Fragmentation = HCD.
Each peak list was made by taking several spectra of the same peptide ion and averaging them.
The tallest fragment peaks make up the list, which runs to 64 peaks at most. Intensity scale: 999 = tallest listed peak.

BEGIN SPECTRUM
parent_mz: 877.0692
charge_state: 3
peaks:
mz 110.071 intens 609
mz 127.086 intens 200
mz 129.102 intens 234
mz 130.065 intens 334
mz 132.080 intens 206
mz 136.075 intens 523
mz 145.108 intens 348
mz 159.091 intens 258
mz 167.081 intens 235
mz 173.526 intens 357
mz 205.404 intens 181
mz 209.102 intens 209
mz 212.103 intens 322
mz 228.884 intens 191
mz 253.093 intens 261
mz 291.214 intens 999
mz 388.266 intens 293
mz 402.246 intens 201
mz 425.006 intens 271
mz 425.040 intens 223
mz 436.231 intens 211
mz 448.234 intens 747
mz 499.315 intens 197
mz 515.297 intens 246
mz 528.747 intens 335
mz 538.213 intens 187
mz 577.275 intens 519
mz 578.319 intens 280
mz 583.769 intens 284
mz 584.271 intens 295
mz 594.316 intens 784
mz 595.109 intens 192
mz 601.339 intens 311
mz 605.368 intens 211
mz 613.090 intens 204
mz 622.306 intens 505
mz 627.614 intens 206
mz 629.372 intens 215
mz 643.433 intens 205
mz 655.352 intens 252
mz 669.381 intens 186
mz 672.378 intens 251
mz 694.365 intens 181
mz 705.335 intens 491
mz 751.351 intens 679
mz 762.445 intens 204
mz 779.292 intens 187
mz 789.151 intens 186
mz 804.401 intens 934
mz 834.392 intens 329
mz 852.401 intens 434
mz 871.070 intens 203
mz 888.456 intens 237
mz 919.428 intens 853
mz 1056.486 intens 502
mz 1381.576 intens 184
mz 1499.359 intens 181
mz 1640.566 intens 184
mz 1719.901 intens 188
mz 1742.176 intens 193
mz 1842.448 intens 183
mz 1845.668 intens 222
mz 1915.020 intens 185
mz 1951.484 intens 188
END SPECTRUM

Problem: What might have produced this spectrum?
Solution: (itraq4)-SFGWETLDSFMQHDVQELC(cam)R
ID confidence: 99%

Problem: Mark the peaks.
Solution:
ion	m/z
immonium H	110.071
tag ion	145.108
immonium W	159.091
int(HD)	253.093
b3	436.231
y3	448.234
y8 2+	528.747
y4	577.275
y9-H2O 2+	583.769
y9-H2O 2+ isotope	584.271
a4	594.316
b4	622.306
y5	705.335
b5	751.351
y6	804.401
b6-H2O	834.392
b6	852.401
p-H2O 3+	871.070
y7	919.428
y8	1056.486

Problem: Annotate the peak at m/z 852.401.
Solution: Assignment for m/z 852.401: b6, i.e. the first 6 residues (SFGWET), charge 1+.